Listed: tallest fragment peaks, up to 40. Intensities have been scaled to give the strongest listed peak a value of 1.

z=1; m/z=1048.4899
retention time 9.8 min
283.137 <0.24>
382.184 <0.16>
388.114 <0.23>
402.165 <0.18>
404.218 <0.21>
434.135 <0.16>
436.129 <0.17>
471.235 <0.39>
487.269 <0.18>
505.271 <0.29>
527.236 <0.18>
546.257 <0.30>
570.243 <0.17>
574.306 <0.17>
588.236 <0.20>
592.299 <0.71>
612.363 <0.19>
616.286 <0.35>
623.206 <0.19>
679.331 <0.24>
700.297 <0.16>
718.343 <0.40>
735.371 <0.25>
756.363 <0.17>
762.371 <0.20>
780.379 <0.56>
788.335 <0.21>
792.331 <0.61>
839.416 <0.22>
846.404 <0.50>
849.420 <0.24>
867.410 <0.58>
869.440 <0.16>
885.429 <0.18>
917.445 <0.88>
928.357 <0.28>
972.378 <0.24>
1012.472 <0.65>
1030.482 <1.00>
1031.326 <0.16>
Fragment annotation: 792.331 y(7); 505.271 b(4); 592.299 b(5); 679.331 b(6); 780.379 b(7); 867.410 b(8); 762.371 b(7)-H2O; 839.416 a(8)
Top hit: KQFTSSTSY, 99%
Molecular formula: C46H69N11O17 | Calculated mass: 1047.4873 Da | Error: -4.5 ppm | Intensity explained: 27% | Bonds covered: 6 of 8 | Source protein: Fibrinogen alpha chain (FGA, P02671) | Measured neutral mass: 1047.483 Da

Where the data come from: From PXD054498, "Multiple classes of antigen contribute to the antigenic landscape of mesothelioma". Origin (species): Homo sapiens. The sample: material: pleural effusion cells; clinical group: epithelioid malignant pleural mesothelioma; extract: HLA class I peptides (W6/32 immunoprecipitation). No enzymatic digestion preceded the measurement of these peptides. Measured on Bruker Daltonics timsTOF series.